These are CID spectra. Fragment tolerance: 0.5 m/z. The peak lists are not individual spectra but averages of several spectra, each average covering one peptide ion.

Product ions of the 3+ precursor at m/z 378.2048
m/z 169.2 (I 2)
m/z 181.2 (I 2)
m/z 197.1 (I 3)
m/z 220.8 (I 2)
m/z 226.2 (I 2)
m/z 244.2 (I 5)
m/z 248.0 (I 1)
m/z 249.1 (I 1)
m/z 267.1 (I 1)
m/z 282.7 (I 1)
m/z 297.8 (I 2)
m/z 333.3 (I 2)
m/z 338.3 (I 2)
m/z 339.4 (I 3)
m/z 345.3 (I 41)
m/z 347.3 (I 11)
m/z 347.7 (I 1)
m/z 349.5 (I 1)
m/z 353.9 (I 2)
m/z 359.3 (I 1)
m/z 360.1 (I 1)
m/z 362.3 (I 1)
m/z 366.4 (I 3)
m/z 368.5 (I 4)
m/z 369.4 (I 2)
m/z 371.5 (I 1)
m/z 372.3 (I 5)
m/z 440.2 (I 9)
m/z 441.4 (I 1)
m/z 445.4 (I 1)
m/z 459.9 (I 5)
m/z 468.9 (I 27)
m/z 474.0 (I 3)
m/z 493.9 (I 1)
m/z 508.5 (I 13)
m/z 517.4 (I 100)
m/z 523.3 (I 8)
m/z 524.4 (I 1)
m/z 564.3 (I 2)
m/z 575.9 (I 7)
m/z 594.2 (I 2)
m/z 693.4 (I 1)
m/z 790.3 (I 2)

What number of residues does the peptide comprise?
10 residues in total.

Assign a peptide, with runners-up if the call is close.
VPTEHEPVPK
Probability correct: 99%

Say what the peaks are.
ion	m/z
y2	244.2
y4	440.2
y4++	220.8
y6++	353.9
y8++	468.9
y9++	517.4
y9+++	345.3
b2	197.1
b5	564.3
b6++	347.3
b7	790.3
y9-H2O++	508.5
b6-H2O++	338.3
prec-H2O+++	372.3
y4 iso1	441.4

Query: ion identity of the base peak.
m/z 517.4 is identified as y9++, representing the last 9 residues (PTEHEPVPK), charge 2+.

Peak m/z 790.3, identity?
Identity of m/z 790.3: b7 - the first 7 residues (VPTEHEP), charge 1+.

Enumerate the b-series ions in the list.
b2, b5, b6 and b7.